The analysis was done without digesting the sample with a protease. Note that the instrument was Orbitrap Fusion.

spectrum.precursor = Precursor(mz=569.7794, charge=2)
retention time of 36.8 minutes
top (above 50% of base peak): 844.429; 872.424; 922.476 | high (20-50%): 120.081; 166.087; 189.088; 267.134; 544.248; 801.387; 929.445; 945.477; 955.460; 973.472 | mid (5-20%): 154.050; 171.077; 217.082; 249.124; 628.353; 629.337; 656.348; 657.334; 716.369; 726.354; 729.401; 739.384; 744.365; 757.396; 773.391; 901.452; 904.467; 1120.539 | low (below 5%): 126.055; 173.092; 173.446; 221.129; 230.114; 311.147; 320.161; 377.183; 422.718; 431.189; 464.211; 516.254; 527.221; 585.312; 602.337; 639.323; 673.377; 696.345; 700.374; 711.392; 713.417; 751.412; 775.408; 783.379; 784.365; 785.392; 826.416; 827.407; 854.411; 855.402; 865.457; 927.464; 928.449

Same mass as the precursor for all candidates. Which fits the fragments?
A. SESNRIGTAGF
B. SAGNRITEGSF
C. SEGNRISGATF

C - SEGNRISGATF. Number of matched b and y ions: 5 for A, 3 for B and 12 for C.

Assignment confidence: near certain, 99%
What each peak is:
immonium F 120.081
y_1+ 166.087
int. AT 173.092
a_2+ 189.088
b_2+ 217.082
int. GAT 230.114
y_2-H2O+ 249.124
y_2+ 267.134
y_3-H2O+ 320.161
y_4-H2O+ 377.183
y_5-H2O+ 464.211
a_5+ 516.254
b_5-NH3+ 527.221
b_5+ 544.248
a_6+ 629.337
b_6-H2O+ 639.323
b_6+ 657.334
a_7+ 716.369
b_7-H2O+ 726.354
b_7+ 744.365
y_7+ 751.412
a_8+ 773.391
b_8-H2O+ 783.379
b_8-NH3+ 784.365
b_8+ 801.387
a_9+ 844.429
b_9-H2O+ 854.411
b_9-NH3+ 855.402
y_8+ 865.457
b_9+ 872.424
y_9-H2O+ 904.467
y_9+ 922.476
a_10+ 945.477
b_10-H2O+ 955.460
b_10+ 973.472